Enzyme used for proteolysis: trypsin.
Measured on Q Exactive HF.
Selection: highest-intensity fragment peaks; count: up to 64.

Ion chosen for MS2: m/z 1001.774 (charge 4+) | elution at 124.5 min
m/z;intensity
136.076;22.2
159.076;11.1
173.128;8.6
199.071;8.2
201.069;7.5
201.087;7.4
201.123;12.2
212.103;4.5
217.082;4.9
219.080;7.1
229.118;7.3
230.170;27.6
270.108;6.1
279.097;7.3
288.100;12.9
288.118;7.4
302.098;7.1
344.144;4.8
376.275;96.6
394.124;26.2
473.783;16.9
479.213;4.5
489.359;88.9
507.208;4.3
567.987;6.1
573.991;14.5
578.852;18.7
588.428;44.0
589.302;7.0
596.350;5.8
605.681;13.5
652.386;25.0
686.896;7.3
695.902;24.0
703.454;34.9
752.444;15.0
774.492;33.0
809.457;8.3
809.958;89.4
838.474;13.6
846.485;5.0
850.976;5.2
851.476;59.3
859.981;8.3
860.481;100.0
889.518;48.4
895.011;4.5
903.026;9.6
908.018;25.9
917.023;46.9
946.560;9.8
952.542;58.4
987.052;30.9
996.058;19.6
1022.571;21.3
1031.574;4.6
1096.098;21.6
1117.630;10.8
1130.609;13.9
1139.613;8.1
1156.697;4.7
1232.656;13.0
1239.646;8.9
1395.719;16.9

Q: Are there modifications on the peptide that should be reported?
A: Yes, it has a TMT 6/10/11-plex tag on the N-terminus, a TMT 6/10/11-plex tag on K4 and a TMT 6/10/11-plex tag on K30.

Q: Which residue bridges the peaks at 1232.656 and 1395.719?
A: The interval measures 163.063 and matches tyrosine (Y), residue mass 163.063.

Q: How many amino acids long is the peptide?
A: A total of 30 residues.

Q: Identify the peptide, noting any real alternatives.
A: (+229.16)-TEEK(+229.16)PIFSLDTIASAESMSIYDDIDADVLK(+229.16)
Reliability: secure, 99%

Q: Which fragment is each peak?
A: 376.275 = y1, 489.359 = y2, 588.428 = y3, 703.454 = y4, 774.492 = y5, 889.518 = y6, 1117.630 = y8, 1232.656 = y9, 1395.719 = y10, 589.302 = b3, 946.560 = b4, 473.783 = b4^2, 1156.697 = b6, 578.852 = b6^2, 652.386 = b7^2, 695.902 = b8^2, 752.444 = b9^2, 809.958 = b10^2, 860.481 = b11^2, 917.023 = b12^2, 952.542 = b13^2, 996.058 = b14^2, 1031.574 = b15^2, 1096.098 = b16^2, 1139.613 = b17^2, 686.896 = b8-H2O^2, 851.476 = b11-H2O^2, 908.018 = b12-H2O^2, 987.052 = b14-H2O^2, 1022.571 = b15-H2O^2, 1130.609 = b17-H2O^2, 1239.646 = b19-H2O^2, 159.076 = internal AS, 173.128 = internal SL-CO, 199.071 = internal DT-H2O, 201.069 = internal SM-H2O, 201.087 = internal AE, 201.123 = internal SL, 217.082 = internal DT, 219.080 = internal SM, 229.118 = internal LD, 270.108 = internal SAE-H2O, 279.097 = internal YD, 288.118 = internal SAE, 302.098 = internal DAD, 344.144 = internal DDI, 394.124 = internal YDD, 479.213 = internal SIYD, 507.208 = internal IYDD, 136.076 = immonium Y, 230.170 = cleaved tag

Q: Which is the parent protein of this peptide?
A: ATP synthase subunit gamma (ATP5F1C, A0A3Q2HP00), residues 238 to 267 (shared; other genes: 1).

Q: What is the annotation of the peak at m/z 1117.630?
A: It is y8 at m/z 1117.630: the last 8 residues (DIDADVLK), charge 1+.

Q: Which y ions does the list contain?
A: y1, y2, y3, y4, y5, y6, y8, y9 and y10.